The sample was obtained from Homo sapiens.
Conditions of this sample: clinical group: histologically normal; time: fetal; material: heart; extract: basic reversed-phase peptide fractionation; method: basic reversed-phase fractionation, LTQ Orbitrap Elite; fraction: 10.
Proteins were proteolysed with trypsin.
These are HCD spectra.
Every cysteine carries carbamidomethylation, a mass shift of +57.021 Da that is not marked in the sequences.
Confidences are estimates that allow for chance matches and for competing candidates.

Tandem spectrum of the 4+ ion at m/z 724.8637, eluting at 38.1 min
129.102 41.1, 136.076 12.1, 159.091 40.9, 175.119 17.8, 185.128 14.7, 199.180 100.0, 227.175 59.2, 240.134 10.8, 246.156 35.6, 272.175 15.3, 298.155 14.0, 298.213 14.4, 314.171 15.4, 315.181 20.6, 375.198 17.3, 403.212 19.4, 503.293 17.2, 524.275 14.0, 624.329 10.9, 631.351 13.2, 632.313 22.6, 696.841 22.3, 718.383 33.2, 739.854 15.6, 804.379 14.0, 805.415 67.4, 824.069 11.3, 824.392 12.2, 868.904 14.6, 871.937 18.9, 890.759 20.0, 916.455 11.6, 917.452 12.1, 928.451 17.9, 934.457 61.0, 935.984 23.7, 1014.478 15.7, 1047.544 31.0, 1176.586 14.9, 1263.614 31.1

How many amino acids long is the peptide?
24 residues in total.

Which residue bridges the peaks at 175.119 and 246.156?
Taking the difference yields 71.037, in agreement with alanine (A), residue mass 71.037.

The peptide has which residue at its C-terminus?
The residue is arginine (R).

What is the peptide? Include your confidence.
- ILAEWKQKYEESQSELESSQKEAR | confident

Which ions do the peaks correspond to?
136.076 [imm. Y] | 159.091 [imm. W] | 175.119 [y1] | 185.128 [internal LA] | 199.180 [a2] | 227.175 [b2] | 240.134 [y6(3+)] | 246.156 [y2] | 298.213 [b3] | 314.171 [internal LAE] | 315.181 [internal WK] | 375.198 [y3] | 403.212 [y7(2+)] | 503.293 [y4] | 524.275 [y9(2+)] | 631.351 [y5] | 632.313 [y11(2+)] | 718.383 [y6] | 739.854 [y13(2+)] | 804.379 [y14(2+)] | 805.415 [y7] | 824.069 [y20(3+)] | 868.904 [y15(2+)] | 890.759 [y22(3+)] | 916.455 [y8-H2O] | 917.452 [y8-H2O isotope] | 928.451 [y23(3+)] | 934.457 [y8] | 1014.478 [y17(2+)] | 1047.544 [y9] | 1176.586 [y10] | 1263.614 [y11]

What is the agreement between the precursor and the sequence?
Using the theoretical m/z of 724.8635, one obtains an error of +0.2 ppm.

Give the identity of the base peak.
The peak at m/z 199.180 comes from a2, that is, the first 2 residues (IL), charge 1+, minus CO.

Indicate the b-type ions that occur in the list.
b2 and b3.